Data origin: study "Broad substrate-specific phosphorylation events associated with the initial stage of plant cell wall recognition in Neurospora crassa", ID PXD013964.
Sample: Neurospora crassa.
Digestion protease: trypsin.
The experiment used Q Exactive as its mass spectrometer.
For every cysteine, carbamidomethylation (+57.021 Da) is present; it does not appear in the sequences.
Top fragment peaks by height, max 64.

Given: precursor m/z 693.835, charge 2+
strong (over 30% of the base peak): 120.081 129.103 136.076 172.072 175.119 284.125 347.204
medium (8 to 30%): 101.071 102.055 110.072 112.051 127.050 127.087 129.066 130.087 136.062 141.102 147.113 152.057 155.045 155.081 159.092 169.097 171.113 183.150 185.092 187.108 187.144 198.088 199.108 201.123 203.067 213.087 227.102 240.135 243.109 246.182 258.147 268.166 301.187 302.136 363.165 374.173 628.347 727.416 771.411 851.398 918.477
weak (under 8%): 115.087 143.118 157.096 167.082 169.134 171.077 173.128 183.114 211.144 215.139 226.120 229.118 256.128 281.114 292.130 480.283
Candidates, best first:
1. GNAPEFYQAYVK (0.99)
Modified residues: none
Theoretical neutral mass: 1385.6616 Da
Matched intensity: 40%
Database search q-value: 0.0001
Order not fixed by the main ion series: G1-N2, P4-E5, Y7-Q8, A9-Y10
What each peak is: imm Q at 101.07, imm E at 102.06, imm F at 120.08, y1-H2O+ at 129.10, y1-NH3+ at 130.09, imm Y at 136.08, y1+ at 147.11, b2-NH3+ at 155.05, b2+ at 172.07, b3+ at 243.11, y2+ at 246.18, internal YQA at 363.17, internal PEF at 374.17, y4+ at 480.28, y6+ at 771.41, y7+ at 918.48